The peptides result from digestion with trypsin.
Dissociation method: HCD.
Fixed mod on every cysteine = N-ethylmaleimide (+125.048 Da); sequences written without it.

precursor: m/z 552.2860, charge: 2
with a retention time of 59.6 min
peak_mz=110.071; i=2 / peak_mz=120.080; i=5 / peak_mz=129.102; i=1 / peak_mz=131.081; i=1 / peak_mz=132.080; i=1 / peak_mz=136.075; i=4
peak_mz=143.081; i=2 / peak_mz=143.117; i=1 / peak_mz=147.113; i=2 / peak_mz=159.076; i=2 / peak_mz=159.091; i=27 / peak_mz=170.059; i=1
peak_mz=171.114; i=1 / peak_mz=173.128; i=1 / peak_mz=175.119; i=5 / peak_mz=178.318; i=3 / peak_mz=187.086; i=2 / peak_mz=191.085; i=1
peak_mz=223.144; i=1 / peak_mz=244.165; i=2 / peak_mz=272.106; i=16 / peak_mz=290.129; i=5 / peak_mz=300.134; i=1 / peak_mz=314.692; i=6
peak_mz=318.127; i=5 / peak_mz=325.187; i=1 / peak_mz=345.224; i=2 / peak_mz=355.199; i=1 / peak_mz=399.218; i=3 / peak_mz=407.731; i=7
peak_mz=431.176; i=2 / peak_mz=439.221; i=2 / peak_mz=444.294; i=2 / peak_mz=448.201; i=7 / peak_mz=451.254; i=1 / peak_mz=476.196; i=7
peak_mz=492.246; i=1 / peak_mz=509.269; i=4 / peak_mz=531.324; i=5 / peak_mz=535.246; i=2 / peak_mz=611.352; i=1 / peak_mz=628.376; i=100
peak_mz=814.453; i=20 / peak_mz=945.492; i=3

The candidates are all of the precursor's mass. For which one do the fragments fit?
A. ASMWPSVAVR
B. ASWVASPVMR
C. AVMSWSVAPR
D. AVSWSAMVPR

Pick A, ASMWPSVAVR.

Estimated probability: 99%
Annotation: a2 131.081; internal-VA-CO 143.117; b2 159.076; immonium W 159.091; internal-VA 171.114; y1 175.119; b3-H2O 272.106; internal-MW-CO 290.129; y6^2 314.692; internal-MW 318.127; y3 345.224; internal-PSVA 355.199; y7-NH3^2 399.218; y7^2 407.731; y4 444.294; a4 448.201; b4 476.196; y5 531.324; y6-NH3 611.352; y6 628.376; y7 814.453; y8 945.492